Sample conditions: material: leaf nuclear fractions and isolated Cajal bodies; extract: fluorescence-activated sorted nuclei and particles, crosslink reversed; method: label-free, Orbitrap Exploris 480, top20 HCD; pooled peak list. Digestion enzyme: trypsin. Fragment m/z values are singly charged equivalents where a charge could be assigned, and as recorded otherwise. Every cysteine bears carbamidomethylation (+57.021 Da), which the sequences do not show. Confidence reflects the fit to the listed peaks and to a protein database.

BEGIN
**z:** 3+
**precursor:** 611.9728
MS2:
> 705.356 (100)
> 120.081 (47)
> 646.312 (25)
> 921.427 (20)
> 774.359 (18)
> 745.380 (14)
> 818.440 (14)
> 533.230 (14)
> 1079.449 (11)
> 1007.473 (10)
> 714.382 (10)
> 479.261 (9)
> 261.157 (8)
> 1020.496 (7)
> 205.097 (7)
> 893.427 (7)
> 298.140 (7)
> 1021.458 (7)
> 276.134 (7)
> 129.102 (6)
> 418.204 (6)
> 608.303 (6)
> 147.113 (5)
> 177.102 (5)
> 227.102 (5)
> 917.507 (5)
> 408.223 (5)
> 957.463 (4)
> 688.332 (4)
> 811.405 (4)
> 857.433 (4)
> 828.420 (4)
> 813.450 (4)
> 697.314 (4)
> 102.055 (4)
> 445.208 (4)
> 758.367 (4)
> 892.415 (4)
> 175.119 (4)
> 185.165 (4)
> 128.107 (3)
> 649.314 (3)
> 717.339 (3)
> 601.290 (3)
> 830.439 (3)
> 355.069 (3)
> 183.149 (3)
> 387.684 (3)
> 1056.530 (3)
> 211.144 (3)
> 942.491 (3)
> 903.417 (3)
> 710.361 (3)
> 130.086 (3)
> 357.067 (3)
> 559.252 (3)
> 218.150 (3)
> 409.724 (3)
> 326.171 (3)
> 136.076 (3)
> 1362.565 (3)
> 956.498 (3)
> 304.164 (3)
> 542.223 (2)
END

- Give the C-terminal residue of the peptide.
  The residue is arginine (R).

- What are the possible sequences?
    FGAIDPIVEM(+15.99)VIDNER: high, 99%

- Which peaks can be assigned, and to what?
  imm. F (120.081), y(5) (646.312), y(6) (745.380), y(4) (533.230), b(7) (714.382), b(2) (205.097), y(8) (1021.458), b(3) (276.134), y(3) (418.204), y(10)-H2O^2 (608.303), a(2) (177.102), y(8)-CH4SO (957.463), y(7)-CH4SO (828.420), b(8) (813.450), imm. E (102.055), y(7) (892.415), y(1) (175.119), b(6) (601.290), y(9)-CH4SO (1056.530), b(9) (942.491), internal IDP (326.171), y(2) (304.164)

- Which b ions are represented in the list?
  b2, b3, b6, b7, b8 and b9.

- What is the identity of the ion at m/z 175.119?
  The signal at m/z 175.119 corresponds to y(1), namely the last residue (R), charge 1+.

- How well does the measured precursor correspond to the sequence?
  Theoretical m/z 611.9732; mass error -0.7 ppm.